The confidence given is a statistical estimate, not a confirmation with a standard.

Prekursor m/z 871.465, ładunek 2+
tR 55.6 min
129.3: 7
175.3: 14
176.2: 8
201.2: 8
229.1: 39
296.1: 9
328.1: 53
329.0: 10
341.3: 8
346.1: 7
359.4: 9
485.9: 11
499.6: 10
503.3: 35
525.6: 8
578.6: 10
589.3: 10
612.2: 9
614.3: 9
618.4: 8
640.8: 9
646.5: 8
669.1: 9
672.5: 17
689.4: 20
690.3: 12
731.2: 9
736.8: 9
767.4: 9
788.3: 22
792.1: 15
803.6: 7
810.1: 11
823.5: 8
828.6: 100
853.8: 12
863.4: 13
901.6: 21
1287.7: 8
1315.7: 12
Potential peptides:
- NNVVGGSNVIVGNELTR, 0.90
Intensity explained: 36%; Bonds covered: 7 of 16; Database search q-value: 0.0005; Observed mass: 1740.915 Da; Residues the ladder does not order: G5-V9, G12-T16
What each peak is:
129.3: 7 (?)
175.3: 14 (y1)
176.2: 8 (?)
201.2: 8 (a2)
229.1: 39 (b2)
296.1: 9 (?)
328.1: 53 (b3)
329.0: 10 (?)
341.3: 8 (?)
346.1: 7 (?)
359.4: 9 (?)
485.9: 11 (?)
499.6: 10 (?)
503.3: 35 (?)
525.6: 8 (?)
578.6: 10 (?)
589.3: 10 (?)
612.2: 9 (?)
614.3: 9 (y5-H2O)
618.4: 8 (?)
640.8: 9 (?)
646.5: 8 (?)
669.1: 9 (?)
672.5: 17 (?)
689.4: 20 (y6)
690.3: 12 (?)
731.2: 9 (?)
736.8: 9 (?)
767.4: 9 (?)
788.3: 22 (y7)
792.1: 15 (?)
803.6: 7 (?)
810.1: 11 (?)
823.5: 8 (b9-H2O)
828.6: 100 (?)
853.8: 12 (?)
863.4: 13 (prec-NH3++)
901.6: 21 (y8)
1287.7: 8 (?)
1315.7: 12 (y13)

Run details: The specimen is from Methylorubrum extorquens PA1. Recorded for this sample: strain: PA1; material: bacterial cells. Protease: trypsin. Spectra from Orbitrap Fusion, fragmentation method HCD. MS2 resolution: low (0.5 m/z tolerance).